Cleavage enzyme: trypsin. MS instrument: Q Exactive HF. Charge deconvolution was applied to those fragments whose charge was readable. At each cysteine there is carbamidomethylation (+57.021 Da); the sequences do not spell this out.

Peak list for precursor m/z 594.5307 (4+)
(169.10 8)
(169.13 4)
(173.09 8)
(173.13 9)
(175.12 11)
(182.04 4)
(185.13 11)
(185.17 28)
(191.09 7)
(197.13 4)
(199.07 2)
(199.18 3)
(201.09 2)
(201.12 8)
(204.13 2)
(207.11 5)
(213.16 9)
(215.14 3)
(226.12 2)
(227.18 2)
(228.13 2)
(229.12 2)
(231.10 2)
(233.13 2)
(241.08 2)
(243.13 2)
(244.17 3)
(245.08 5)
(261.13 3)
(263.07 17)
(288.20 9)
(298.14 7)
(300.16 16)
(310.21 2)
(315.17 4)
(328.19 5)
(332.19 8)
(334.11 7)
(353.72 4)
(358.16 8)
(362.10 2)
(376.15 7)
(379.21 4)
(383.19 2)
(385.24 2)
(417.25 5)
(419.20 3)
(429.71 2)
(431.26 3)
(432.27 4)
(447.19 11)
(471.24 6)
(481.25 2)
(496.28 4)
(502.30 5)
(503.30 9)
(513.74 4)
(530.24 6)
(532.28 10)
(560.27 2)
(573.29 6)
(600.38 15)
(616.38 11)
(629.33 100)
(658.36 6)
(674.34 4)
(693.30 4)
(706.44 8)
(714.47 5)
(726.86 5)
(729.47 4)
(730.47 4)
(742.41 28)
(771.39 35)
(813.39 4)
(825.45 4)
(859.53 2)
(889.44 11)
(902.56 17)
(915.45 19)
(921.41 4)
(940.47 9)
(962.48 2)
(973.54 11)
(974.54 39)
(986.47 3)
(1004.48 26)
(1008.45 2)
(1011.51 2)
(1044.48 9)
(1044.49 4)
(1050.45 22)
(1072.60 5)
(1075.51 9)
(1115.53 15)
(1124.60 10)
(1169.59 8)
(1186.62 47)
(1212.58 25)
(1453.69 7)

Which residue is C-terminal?
Arginine, symbol R.

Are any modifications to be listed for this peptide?
No.

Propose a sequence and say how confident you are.
YASAHYLDELPAEGSPTGHGFR (prob. 99%)

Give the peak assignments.
175.12 y_1 | 207.11 a_2 | 379.21 y_3 | 429.71 y_8^2 | 513.74 y_10-H2O^2 | 530.24 b_5 | 573.29 y_5 | 674.34 y_6 | 693.30 b_6 | 771.39 y_7 | 915.45 y_9 | 921.41 b_8 | 1044.48 y_10 | 1050.45 b_9 | 1115.53 y_11 | 1212.58 y_12

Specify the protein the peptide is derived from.
Fumarate hydratase class I (fumB, A0ABY3Z0A9), residues 245 to 266.

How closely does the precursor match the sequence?
m/z (calc) = 594.5317; error = -1.7 ppm.

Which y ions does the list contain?
y1, y3, y5, y6, y7, y8, y9, y10, y11 and y12.

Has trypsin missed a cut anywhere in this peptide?
It has none.